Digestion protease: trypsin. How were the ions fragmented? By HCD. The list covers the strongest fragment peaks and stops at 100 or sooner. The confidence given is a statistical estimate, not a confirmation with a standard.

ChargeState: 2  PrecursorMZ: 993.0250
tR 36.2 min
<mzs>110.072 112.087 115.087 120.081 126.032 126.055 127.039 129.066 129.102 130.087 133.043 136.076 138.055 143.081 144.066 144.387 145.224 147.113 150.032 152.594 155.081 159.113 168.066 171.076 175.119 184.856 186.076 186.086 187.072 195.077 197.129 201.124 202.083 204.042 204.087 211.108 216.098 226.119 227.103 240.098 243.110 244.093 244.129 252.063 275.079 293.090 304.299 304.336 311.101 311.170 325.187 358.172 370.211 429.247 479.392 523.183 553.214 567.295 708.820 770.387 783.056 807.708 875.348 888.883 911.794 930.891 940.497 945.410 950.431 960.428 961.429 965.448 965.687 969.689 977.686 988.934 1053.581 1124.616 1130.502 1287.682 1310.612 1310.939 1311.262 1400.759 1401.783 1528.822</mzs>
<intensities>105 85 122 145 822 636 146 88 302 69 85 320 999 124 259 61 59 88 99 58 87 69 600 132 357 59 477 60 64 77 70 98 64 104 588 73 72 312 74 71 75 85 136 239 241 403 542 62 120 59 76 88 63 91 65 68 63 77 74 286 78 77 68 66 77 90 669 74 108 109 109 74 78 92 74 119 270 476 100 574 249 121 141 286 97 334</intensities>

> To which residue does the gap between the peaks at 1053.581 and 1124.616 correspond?
That is a gap of 71.035, so it matches alanine (A) (residue mass 71.037).

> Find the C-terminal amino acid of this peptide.
Arginine [R].

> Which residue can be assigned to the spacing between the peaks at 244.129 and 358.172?
Between the peaks lies a gap of 114.043, matching asparagine (N), for which the residue mass is 114.043.

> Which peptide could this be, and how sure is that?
{"DKNVQIYAIGLGPNVNNR": "90%"}

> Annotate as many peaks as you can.
175.119 (y1); 770.387 (y7); 940.497 (y9); 1053.581 (y10); 1124.616 (y11); 1287.682 (y12); 1400.759 (y13); 1528.822 (y14); 244.129 (b2); 358.172 (b3); 226.119 (b2-H2O); 227.103 (b2-NH3); 567.295 (b5-H2O); 311.170 (internal PNV); 325.187 (internal GLGP); 112.087 (immonium R-NH3); 136.076 (immonium Y)

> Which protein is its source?
Uncharacterized protein (A0A913YK56), residues 5530 to 5547.

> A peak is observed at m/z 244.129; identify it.
Assignment for m/z 244.129: b2, i.e. the first 2 residues (DK), charge 1+.

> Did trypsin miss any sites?
Yes; the enzyme missed 1, after K2.